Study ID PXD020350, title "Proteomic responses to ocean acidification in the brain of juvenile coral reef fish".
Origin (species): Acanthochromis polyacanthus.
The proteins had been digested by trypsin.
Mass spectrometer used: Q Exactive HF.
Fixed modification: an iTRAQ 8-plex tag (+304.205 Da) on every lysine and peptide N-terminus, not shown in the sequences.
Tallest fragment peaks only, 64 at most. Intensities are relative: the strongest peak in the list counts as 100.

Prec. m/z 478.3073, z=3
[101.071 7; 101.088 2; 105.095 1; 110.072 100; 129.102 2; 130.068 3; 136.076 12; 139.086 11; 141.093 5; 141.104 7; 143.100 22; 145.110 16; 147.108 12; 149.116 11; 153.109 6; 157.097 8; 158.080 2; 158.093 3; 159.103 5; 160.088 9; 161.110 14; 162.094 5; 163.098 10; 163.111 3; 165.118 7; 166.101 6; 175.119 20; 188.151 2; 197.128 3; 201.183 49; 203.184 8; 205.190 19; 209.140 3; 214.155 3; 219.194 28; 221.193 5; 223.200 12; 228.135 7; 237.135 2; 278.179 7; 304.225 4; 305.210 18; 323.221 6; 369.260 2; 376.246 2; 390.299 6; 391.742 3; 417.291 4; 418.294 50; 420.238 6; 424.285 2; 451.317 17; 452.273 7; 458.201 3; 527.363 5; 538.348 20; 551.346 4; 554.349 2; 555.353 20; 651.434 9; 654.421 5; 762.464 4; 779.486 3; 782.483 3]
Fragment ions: 110.072 imm H, 418.294 b1, 538.348 y2, 555.353 b2, 305.210 cleaved tag, 451.317 y1, 651.434 y3, 101.071 imm Q, 278.179 b2++, 390.299 a1, 527.363 a2, 654.421 b3, 762.464 y4-NH3, 779.486 y4, 391.742 b4++, 782.483 b4
Best match: IHVQISK
Reliability: high, 99%
Competing matches: nothing close
PTMs: only the fixed ones
Elemental formula: C51[13C]14H113N17[15N]2O16
Theoretical neutral mass: 1431.9023 Da
Precursor mass error: -1.6 ppm
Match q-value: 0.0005
Neutral mass: 1431.900 Da